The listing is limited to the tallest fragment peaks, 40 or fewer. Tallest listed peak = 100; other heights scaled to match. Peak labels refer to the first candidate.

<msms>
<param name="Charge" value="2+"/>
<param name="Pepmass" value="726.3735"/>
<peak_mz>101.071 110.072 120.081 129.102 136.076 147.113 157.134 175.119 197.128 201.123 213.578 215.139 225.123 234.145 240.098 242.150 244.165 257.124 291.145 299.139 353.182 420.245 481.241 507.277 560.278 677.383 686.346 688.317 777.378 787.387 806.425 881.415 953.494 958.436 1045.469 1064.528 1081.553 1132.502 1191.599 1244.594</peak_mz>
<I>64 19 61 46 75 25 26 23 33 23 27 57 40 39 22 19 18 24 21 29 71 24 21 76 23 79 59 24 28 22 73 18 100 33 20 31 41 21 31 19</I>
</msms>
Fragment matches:
147.113: y(1) +K
234.145: y(2) +S
420.245: y(4) +SV
507.277: y(5) +S
677.383: y(7) +GI
806.425: y(8) +E
953.494: y(9) +F
1081.553: y(10) +Q
129.102: y(1)-H2O
1064.528: y(10)-NH3
1191.599: y(11)-H2O
225.123: b(2)-H2O
353.182: b(3)-H2O
481.241: b(4)-H2O
215.139: a(2)
201.123: internal IS
242.150: internal LQ
257.124: internal QQ
101.071: imm(Q)
120.081: imm(F)
Candidates, best first: {"ELQQFEGISSVSK": 0.99}
Mods: none
Calculated monoisotopic mass: 1450.7304 Da
Mass error: +1.4 ppm
Matched intensity: 63%
Neutral mass: 1450.732 Da

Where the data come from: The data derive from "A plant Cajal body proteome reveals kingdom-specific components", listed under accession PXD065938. The sample material stems from Nicotiana benthamiana. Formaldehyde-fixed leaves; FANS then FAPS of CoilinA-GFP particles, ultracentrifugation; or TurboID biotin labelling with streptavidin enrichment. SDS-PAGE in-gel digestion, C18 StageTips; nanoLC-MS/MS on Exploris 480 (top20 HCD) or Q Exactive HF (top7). Recorded for this sample: material: leaf; extract: streptavidin-enriched biotinylated proteins; treatment: biotin labelling; method: Q Exactive HF, top7; pooled peak list. Proteins were proteolysed with trypsin. Fragments with a clear isotope pattern were recalculated as singly charged ions.